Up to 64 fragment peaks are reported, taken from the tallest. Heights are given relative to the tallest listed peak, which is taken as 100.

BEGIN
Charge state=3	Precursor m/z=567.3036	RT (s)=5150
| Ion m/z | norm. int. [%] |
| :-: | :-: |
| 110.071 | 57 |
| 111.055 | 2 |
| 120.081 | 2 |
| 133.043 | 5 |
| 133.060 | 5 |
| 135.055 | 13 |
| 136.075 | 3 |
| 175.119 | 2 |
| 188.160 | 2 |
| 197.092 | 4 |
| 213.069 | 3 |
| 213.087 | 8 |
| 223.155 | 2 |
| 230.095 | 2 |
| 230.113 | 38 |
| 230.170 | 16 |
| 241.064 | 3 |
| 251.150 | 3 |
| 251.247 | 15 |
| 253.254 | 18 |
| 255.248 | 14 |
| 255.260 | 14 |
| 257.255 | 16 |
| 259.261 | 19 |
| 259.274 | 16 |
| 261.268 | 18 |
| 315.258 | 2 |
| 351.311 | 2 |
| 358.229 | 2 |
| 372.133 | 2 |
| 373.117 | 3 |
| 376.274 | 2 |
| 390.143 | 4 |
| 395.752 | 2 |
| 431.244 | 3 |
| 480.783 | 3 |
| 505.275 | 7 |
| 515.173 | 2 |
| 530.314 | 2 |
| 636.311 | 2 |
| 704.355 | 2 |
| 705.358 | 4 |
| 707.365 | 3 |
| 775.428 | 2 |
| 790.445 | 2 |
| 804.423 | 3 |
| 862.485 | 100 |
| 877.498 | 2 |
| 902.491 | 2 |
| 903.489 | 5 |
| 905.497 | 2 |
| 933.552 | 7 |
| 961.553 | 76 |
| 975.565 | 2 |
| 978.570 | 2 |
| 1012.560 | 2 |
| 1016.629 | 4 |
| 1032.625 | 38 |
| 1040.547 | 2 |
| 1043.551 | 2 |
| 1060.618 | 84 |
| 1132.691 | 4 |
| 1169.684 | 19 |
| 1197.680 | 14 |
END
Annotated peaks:
133.060: y1 +N
230.113: y2 +P
390.143: y3 +C(cam)
862.485: b3 +(tmt)-C(cam)K(tmt)D
961.553: b4 +V
1060.618: b5 +V
1197.680: b6 +H
213.087: y2-17
372.133: y3-18
373.117: y3-17
775.428: b9-18^2
933.552: a4
1032.625: a5
1169.684: a6
223.155: internal HL-28
251.150: internal HL
110.071: Imm-H
133.043: Imm-C(cam)
230.170: tag ion
Best match: (tmt)-C(cam)K(tmt)DVVHLC(cam)PN - secure
Modified residues: a TMT 6/10/11-plex tag on the N-terminus, carbamidomethylation on C1, a TMT 6/10/11-plex tag on K2 and carbamidomethylation on C8 | Precursor mass error: -3.6 ppm | Share of listed intensity explained: 67% | Cleavages seen: 7 of 9 | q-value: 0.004 | From protein: Lipopolysaccharide-induced tumor necrosis factor-alpha factor (MGAL_10B027861, A0A8B6FNF3) | Position in protein: 99-108 | Organism: Mytilus galloprovincialis | Observed mass: 1698.889 Da | Order taken from the database: C1-D3

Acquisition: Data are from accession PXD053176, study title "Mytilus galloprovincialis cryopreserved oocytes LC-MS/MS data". The sample is from Mytilus galloprovincialis. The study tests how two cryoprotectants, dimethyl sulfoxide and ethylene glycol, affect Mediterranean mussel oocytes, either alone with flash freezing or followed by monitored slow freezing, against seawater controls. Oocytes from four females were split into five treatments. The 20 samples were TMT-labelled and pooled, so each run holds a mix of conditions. Sample conditions: material: oocytes; multiplexed conditions: seawater control, DMSO 1.5 M, ethylene glycol 1.5 M, each cryoprotectant with flash freezing or monitored slow freezing; fraction: 5. Digestion protease: trypsin. Spectrometer: LTQ Orbitrap Elite.